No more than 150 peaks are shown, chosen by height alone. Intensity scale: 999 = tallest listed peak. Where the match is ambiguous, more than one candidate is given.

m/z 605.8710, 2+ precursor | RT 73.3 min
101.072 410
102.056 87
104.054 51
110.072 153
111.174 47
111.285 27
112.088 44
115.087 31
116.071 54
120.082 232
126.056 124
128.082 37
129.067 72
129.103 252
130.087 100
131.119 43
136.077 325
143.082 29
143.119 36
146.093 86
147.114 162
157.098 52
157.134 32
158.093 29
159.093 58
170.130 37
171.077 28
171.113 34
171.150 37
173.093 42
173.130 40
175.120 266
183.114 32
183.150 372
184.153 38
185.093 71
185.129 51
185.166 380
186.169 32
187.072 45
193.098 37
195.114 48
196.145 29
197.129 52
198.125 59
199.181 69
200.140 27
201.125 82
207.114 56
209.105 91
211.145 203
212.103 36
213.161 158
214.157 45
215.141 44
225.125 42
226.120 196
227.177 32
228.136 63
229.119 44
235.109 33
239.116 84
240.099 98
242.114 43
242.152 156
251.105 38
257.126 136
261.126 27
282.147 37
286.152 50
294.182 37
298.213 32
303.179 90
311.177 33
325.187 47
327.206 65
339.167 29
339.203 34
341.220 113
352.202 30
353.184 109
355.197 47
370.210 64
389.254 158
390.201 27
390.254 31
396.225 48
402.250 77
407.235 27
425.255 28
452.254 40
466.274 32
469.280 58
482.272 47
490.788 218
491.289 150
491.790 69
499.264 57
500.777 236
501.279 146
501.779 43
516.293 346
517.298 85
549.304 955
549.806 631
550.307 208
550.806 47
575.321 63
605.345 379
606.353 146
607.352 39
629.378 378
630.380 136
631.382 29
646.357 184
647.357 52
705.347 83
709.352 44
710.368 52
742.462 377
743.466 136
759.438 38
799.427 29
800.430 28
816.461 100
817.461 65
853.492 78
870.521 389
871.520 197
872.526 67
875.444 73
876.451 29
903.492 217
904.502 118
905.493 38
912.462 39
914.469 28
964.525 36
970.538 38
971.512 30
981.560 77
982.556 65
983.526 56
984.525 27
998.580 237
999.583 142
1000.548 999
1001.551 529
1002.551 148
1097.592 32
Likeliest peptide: VLQQLINVQR (prob. 0.99)
Mods: none; Calculated monoisotopic mass: 1209.7194 Da; Protein match: Oxidant-induced cell-cycle arrest protein 5 (GYP7, A0A1D8PRC8); Position in protein: 192-201; Observed mass: 1209.727 Da
Fragment ions:
175.120  y_1
303.179  y_2
402.250  y_3
516.293  y_4
629.378  y_5
742.462  y_6
870.521  y_7
998.580  y_8
213.161  b_2
341.220  b_3
469.280  b_4
158.093  y_1-NH3
286.152  y_2-NH3
499.264  y_4-NH3
853.492  y_7-NH3
981.560  y_8-NH3
452.254  b_4-NH3
185.166  a_2
327.206  internal INV
370.210  internal LQQ
101.072  Q immonium
112.088  R-NH3 immonium
186.169  a_2 isotope
517.298  y_4 isotope
630.380  y_5 isotope
631.382  y_5 2nd isotope
743.466  y_6 isotope
871.520  y_7 isotope
872.526  y_7 2nd isotope
982.556  y_8-NH3 isotope
999.583  y_8 isotope
Probably co-isolated: IPPSGIAADLTR (2+, m/z 605.84): b_2 211.145, y_3 389.254, y_5 575.321, y_6 646.357, y_7 759.438, y_8 816.461, y_9 903.492, y_10 1000.548

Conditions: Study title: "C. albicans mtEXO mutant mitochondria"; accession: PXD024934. The sample analysed here came from Candida albicans. Experimental condition: material: isolated mitochondria; extract: FASP trypsin digest. The protein sample was treated with trypsin for digestion. MS/MS on LTQ Orbitrap Elite, fragmentation by HCD.